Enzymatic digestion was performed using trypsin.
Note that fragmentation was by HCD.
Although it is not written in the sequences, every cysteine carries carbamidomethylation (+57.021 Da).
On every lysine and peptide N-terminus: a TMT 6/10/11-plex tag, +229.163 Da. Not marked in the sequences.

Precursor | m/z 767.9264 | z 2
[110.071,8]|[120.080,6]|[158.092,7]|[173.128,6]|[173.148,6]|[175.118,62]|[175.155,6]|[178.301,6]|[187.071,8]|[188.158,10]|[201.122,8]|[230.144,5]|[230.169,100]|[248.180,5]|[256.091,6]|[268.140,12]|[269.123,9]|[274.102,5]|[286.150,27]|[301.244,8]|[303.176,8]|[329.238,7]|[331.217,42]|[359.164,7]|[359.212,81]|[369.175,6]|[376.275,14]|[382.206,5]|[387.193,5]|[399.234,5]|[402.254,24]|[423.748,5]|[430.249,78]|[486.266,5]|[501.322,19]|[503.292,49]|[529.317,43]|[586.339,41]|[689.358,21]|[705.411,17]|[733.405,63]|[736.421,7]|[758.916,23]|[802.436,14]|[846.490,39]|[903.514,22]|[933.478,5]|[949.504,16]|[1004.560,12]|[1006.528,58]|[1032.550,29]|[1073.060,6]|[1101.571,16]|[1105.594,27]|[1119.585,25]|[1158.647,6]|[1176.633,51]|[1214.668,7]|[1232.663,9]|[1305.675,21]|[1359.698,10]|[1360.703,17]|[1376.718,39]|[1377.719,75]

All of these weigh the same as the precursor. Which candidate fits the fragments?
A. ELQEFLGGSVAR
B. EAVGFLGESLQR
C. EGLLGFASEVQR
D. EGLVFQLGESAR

B (EAVGFLGESLQR).

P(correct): 99%
Identified fragments: 120.08: Imm-F, 158.09: y(1)-NH3, 173.13: internal-SL-CO, 175.12: y(1), 187.07: internal-GE, 201.12: internal-SL, 230.17: intact tag, 256.09: internal-GES-H2O, 274.10: internal-GES, 286.15: y(2)-NH3, 303.18: y(2), 331.22: a(1), 359.21: b(1), 399.23: y(3)-NH3, 402.25: a(2), 430.25: b(2), 486.27: y(4)-NH3, 501.32: a(3), 503.29: y(4), 529.32: b(3), 586.34: b(4), 689.36: y(6), 705.41: a(5), 733.41: b(5), 758.92: p-H2O 2+, 802.44: y(7), 846.49: b(6), 903.51: b(7), 949.50: y(8), 1004.56: a(8), 1006.53: y(9), 1032.55: b(8), 1101.57: b(9)-H2O, 1105.59: y(10), 1119.59: b(9), 1176.63: y(11), 1214.67: b(10)-H2O, 1232.66: b(10)